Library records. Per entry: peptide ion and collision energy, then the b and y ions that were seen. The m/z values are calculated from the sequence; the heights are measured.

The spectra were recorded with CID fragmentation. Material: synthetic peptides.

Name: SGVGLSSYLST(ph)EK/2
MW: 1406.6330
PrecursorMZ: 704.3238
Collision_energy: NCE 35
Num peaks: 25
244.129 110 b3
276.155 50 y2
301.151 60 b4
410.678 20 y6²⁺
414.235 320 b5
454.194 50 y7²⁺
457.169 939 y3
497.710 40 y8²⁺
501.267 110 b6
544.201 270 y4
554.252 70 y9²⁺
582.763 220 y10²⁺
588.299 80 b7
632.297 779 y11²⁺
657.286 290 y5
751.362 40 b8
820.349 260 y6
864.446 380 b9
907.381 450 y7
951.478 190 b10
994.413 999 y8
1107.497 150 y9
1132.492 20 b11
1164.518 400 y10
1261.535 60 b12

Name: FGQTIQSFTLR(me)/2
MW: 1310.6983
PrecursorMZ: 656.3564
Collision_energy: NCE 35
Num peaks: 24
189.135 40 y1
205.097 20 b2
302.219 90 y2
319.187 50 y5²⁺
333.156 120 b3
383.216 20 y6²⁺
403.266 140 y3
434.203 80 b4
490.282 30 y8²⁺
547.287 290 b5
550.335 180 y4
554.311 120 y9²⁺
582.822 70 y10²⁺
637.367 569 y5
675.346 90 b6
762.378 80 b7
765.425 999 y6
878.509 230 y7
909.446 50 b8
979.557 250 y8
1010.494 50 b9
1107.616 10 y9
1123.578 40 b10
1164.637 60 y10

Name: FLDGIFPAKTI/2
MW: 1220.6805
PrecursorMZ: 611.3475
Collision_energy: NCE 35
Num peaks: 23
233.150 240 y2
261.160 140 b2
361.245 60 y3
376.187 150 b3
395.247 30 y7²⁺
423.758 30 y8²⁺
432.282 20 y4
433.208 230 b4
481.271 50 y9²⁺
495.276 30 b9²⁺
529.334 889 y5
537.813 50 y10²⁺
545.800 420 b10²⁺
546.292 789 b5
676.403 999 y6
693.361 400 b6
789.487 90 y7
790.413 40 b7
846.508 120 y8
861.451 80 b8
961.535 370 y9
989.545 250 b9
1090.593 140 b10